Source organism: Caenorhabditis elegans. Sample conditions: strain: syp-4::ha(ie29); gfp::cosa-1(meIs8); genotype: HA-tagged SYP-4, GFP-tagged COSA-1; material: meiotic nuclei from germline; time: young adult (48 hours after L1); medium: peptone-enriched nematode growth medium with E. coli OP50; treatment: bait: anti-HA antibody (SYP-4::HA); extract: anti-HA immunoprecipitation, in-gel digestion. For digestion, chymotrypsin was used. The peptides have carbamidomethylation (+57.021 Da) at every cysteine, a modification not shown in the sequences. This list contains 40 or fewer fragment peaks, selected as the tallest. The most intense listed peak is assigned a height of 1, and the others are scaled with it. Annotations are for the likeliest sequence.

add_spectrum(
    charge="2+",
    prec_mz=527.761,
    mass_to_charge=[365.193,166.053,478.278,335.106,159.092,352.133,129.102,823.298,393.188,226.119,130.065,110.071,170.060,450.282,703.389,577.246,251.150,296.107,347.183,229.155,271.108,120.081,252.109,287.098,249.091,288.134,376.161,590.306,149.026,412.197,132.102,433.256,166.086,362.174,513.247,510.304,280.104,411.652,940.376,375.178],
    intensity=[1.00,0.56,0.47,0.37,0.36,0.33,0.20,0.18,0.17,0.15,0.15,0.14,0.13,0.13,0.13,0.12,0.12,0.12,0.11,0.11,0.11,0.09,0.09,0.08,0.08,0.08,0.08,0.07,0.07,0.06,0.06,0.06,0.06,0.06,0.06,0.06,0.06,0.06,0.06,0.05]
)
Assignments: [(110.071, "immonium H"), (159.092, "immonium W"), (166.053, "y1"), (226.119, "internal PQ"), (251.150, "internal HL"), (252.109, "internal NH"), (288.134, "y2-CH4SO"), (347.183, "b3-H2O"), (352.133, "y2"), (365.193, "b3"), (412.197, "internal PQW"), (450.282, "a4"), (478.278, "b4"), (513.247, "y4-CH4SO"), (577.246, "y4"), (703.389, "b6")]
Possible identities: {"INHLPQWM[Oxidation]": 0.99}
PTMs: oxidation on M8; Calculated mass: 1053.5066 Da; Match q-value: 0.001; Protein match: Arginine-hydroxylase NDUFAF5, mitochondrial (CELE_K09E4.3, Q9NAP7); Residues the ladder does not order: I1-H3, P5-Q6